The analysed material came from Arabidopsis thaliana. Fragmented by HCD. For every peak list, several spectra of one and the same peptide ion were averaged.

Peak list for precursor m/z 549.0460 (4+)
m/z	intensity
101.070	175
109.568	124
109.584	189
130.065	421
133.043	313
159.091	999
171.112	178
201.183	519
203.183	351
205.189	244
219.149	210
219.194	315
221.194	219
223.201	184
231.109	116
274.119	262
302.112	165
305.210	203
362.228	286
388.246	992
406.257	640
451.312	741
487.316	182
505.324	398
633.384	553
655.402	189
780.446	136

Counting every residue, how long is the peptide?
It has 13 residues.

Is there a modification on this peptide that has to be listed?
Yes, it has an iTRAQ 8-plex tag on the N-terminus, carbamidomethylation on C8 and an iTRAQ 8-plex tag on K13.

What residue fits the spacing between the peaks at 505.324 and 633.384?
Gap 128.060: glutamine (Q), residue mass 128.059.

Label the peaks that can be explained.
451.312 y1 | 655.402 y3 | 406.257 b1 | 505.324 b2 | 633.384 b3 | 780.446 b4 | 487.316 b2-H2O | 274.119 int DW-CO | 302.112 int DW | 101.070 imm(Q) | 133.043 imm(C(cam)) | 159.091 imm(W) | 305.210 tag ion

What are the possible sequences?
[iTRAQ8plex]-TVQFVDWC[Carbamidomethyl]PTGFK[iTRAQ8plex]
Certainty: 99%

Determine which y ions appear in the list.
y1 and y3.

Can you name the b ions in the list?
b1, b2, b3 and b4.

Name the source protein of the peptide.
Tubulin alpha-5 chain (TUBA5, B9DHQ0), residues 340 to 352; it is shared, with other genes numbering 1.